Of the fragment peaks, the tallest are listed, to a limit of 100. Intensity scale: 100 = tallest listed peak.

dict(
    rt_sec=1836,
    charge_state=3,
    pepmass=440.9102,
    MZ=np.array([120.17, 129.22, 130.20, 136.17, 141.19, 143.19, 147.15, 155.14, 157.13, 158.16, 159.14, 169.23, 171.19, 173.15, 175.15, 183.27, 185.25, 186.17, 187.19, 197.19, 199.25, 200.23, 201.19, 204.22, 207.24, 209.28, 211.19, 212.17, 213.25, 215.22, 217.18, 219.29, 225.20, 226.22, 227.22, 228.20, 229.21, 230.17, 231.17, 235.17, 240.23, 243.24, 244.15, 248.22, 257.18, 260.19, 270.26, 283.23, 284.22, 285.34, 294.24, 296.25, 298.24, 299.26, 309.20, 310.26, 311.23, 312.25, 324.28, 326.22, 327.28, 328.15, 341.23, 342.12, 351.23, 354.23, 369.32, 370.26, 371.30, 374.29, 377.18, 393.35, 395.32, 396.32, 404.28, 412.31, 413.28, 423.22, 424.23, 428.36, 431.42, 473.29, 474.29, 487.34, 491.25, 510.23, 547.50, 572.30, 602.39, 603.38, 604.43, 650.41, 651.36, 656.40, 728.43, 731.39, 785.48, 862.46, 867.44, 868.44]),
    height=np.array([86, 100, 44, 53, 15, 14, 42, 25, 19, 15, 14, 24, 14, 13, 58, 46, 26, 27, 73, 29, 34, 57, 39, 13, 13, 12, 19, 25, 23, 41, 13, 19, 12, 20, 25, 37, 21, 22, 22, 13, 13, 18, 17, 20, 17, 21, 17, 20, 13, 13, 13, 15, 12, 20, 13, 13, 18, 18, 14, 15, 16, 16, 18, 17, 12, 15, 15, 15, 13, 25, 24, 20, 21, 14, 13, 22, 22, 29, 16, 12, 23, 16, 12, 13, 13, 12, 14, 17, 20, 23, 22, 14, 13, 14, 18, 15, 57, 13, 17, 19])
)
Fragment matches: 120.17 is imm F; 129.22 is y1-H2O; 147.15 is y1; 200.23 is a2; 228.20 is b2; 248.22 is y2; 341.23 is b3; 395.32 is y3; 510.23 is y4; 547.50 is y9++; 867.44 is y7
First choice: INLLDKNDFTK (99%)
Mods: none | Formula: C59H97N15O19 | Precursor error: +0.2 ppm | Intensity explained: 19% | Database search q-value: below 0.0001 | From protein: Putative outer membrane porin protein NmpC (nmpC, P21420) | Residues: 337-347 | Neutral mass: 1319.709 Da | Stretches of unproven order: I1-N2, D5-N7

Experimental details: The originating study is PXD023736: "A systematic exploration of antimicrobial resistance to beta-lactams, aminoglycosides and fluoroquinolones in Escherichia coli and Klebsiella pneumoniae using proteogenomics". The sample was sourced from Escherichia coli. Proteins were subjected to digestion with trypsin. Mass spectrometer: Orbitrap Fusion Lumos. Fragmentation method: HCD. Low-resolution MS/MS; allow 0.5 m/z on fragment masses.